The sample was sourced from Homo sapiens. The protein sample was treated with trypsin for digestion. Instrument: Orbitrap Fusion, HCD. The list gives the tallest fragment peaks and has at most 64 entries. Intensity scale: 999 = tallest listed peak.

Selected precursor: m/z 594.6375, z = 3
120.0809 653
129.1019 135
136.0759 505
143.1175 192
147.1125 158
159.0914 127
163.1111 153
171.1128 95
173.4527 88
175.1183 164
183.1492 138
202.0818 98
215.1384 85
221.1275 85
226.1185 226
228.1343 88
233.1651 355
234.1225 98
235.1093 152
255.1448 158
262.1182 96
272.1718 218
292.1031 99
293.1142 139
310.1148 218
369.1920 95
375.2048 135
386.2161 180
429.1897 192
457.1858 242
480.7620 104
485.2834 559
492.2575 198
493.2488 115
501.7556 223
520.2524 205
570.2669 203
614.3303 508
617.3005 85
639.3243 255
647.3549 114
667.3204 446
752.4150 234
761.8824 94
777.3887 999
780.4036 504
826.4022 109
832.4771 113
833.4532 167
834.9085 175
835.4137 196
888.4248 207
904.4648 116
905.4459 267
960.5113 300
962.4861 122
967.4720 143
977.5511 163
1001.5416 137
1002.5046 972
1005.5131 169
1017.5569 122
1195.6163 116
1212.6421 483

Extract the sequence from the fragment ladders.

From precursor m/z 594.6375 and charge 3+, the neutral mass comes to 1780.891 Da.

From the C-terminus, the y series, with water plus one proton (19.018) as its origin:
y1 175.1183: +156.1005 = R
y2 272.1718: +97.0535 = P
y3 386.2161: +114.0443 = N
y4 485.2834: +99.0673 = V
y5 614.3303: +129.0469 = E
y6 777.3887: +163.0584 = Y
y7 905.4459: +128.0572 = Q
y8 1002.5046: +97.0587 = P
y10 1212.6421: +210.1375 = a gap that could be L/I + P
Step from the final y ion to the whole peptide (MH+): 569.26 = a stretch of undetermined residues

From the N-terminus, the b series, with one proton (1.007) as its origin:
b? 570.2669: +569.2596 = a stretch of undetermined residues
b? 667.3204: +97.0535 = P
b? 780.4036: +113.0832 = L/I
b? 1005.5131: +225.1095 = a gap that could be P + Q

That gives (569.2596 Da)PLPQYEVNPR; these steps do not settle the rest. Any L could be I.

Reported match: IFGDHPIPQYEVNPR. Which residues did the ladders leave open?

IFGDH weighs 569.260, for the gap of 569.2596.
The whole peptide comes to 1780.890 Da, against 1780.891 measured.

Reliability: 98%
Matched peaks: [(120.08, "F immonium"), (136.08, "Y immonium"), (175.12, "y1"), (226.12, "PQ internal"), (233.17, "a2"), (255.14, "y2-NH3"), (272.17, "y2"), (293.11, "YE internal"), (310.11, "GDH internal"), (369.19, "y3-NH3"), (386.22, "y3"), (457.19, "FGDH internal"), (485.28, "y4"), (493.25, "y8-NH3²⁺"), (501.76, "y8²⁺"), (570.27, "b5"), (614.33, "y5"), (639.32, "a6"), (667.32, "b6"), (777.39, "y6"), (780.40, "b7"), (826.40, "y14-NH3²⁺"), (834.91, "y14²⁺"), (835.41, "y14²⁺+i"), (888.42, "y7-NH3"), (905.45, "y7"), (1002.50, "y8"), (1005.51, "b9"), (1195.62, "y10-NH3"), (1212.64, "y10")]